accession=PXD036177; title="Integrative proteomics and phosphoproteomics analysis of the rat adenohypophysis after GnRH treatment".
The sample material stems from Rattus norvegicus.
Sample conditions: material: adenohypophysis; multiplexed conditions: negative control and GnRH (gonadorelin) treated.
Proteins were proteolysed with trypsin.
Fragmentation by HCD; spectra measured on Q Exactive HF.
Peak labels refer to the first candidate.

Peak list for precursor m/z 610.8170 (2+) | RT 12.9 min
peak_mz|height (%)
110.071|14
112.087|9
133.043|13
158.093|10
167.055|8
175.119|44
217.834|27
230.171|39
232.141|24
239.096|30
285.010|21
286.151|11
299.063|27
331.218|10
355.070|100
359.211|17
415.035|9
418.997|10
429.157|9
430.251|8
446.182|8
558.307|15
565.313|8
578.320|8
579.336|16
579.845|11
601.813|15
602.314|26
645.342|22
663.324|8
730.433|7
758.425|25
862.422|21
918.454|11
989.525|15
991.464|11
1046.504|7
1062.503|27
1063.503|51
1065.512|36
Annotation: 175.12 -> y1 +R; 663.32 -> y5; 862.42 -> y7 +AQ; 359.21 -> b1 +[TMT6plex]-E; 430.25 -> b2 +A; 558.31 -> b3 +Q; 645.34 -> b4 +S; 758.43 -> b5 +L; 918.45 -> b6 +C[Carbamidomethyl]; 1046.50 -> b7 +Q; 158.09 -> y1-NH3; 286.15 -> y2-NH3; 446.18 -> y3-NH3; 331.22 -> a1; 730.43 -> a5; 601.81 -> precursor-H2O++; 112.09 -> immonium R-NH3; 133.04 -> immonium C(cam); 230.17 -> whole tag
Proposed peptide: [TMT6plex]-EAQSLC[Carbamidomethyl]QR (0.99)
PTMs: a TMT 6/10/11-plex tag on the N-terminus and carbamidomethylation on C6 | Molecular formula: C46[13C]4H86N15[15N]O17S | Theoretical neutral mass: 1219.6182 Da | Precursor error: +1.0 ppm | Explained intensity: 38% | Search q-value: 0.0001 | Species: Rattus norvegicus